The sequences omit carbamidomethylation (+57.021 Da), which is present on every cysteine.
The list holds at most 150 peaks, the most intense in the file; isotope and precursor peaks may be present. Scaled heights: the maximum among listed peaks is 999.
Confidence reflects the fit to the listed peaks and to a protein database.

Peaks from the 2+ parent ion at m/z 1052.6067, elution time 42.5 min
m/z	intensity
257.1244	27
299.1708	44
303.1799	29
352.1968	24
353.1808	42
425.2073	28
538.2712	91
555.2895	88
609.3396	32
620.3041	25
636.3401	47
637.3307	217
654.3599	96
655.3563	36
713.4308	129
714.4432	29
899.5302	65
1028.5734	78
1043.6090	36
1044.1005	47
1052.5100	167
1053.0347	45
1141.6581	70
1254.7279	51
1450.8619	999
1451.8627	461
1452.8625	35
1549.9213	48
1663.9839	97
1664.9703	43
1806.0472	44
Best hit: QAVAANVPVLLESVPSLLGAR
Estimated probability: 50%
Also possible: QAVAANVPVLLESVPSILGAR [50%]
Labelled peaks (best match):
- 303.1799: y3 +GAR
- 713.4308: y7
- 899.5302: y9 +SV
- 1028.5734: y10 +E
- 1141.6581: y11 +L
- 1254.7279: y12 +L
- 1450.8619: y14 +PV
- 1549.9213: y15 +V
- 1663.9839: y16 +N
- 1806.0472: y18 +AA
- 299.1708: b3 +QAV
- 555.2895: b6 +AAN
- 654.3599: b7 +V
- 352.1968: b4-H2O
- 353.1808: b4-NH3
- 636.3401: b7-H2O
- 637.3307: b7-NH3
- 1043.6090: precursor-H2O++
- 257.1244: internal-AAN
- 1451.8627: y14 iso1
- 1452.8625: y14 iso2

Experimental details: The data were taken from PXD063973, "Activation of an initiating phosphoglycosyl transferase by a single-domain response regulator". The sample material stems from Myxococcus xanthus DK 1622. The sample: strain: DK1622 background; material: cells. The protease here was trypsin. Peptides were fragmented with HCD and the spectra were recorded on Orbitrap Exploris 480.